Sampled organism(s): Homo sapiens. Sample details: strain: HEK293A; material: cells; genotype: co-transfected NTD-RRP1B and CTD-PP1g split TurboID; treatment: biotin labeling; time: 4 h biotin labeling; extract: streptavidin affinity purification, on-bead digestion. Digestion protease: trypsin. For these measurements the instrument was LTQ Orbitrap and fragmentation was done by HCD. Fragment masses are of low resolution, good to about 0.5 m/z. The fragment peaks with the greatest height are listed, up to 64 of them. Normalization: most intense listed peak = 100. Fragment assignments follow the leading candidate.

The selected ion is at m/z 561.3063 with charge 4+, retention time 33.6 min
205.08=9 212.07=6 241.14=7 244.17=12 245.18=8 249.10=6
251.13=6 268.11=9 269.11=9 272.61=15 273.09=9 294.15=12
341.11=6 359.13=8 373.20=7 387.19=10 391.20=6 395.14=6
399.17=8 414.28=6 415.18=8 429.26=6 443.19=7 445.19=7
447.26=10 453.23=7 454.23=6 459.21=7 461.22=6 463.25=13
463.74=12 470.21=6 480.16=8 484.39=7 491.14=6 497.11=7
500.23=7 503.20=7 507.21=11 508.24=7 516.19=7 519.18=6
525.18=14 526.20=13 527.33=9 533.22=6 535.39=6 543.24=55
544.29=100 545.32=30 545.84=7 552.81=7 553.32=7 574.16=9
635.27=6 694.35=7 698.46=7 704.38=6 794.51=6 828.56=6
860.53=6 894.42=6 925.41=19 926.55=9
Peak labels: 447.26 [y4], 544.29 [y5], 272.61 [y5++], 828.56 [y8], 925.41 [y9], 463.25 [y9++], 373.20 [y3-NH3], 429.26 [y4-H2O], 926.55 [y9 iso1]
Suggested sequence: AFM[Oxidation]GTPVQKLDLPGNLPGSKR
Conf.: 90%
Elemental formula: C99H164N28O29S; Share of listed intensity explained: 28%; Source protein: Proliferation marker protein Ki-67 (MKI67, P46013); Protein positions: 2281-2301; Measured neutral mass: 2241.196 Da; Order not fixed by the main ion series: A1-L12, G14-L16, G18-R21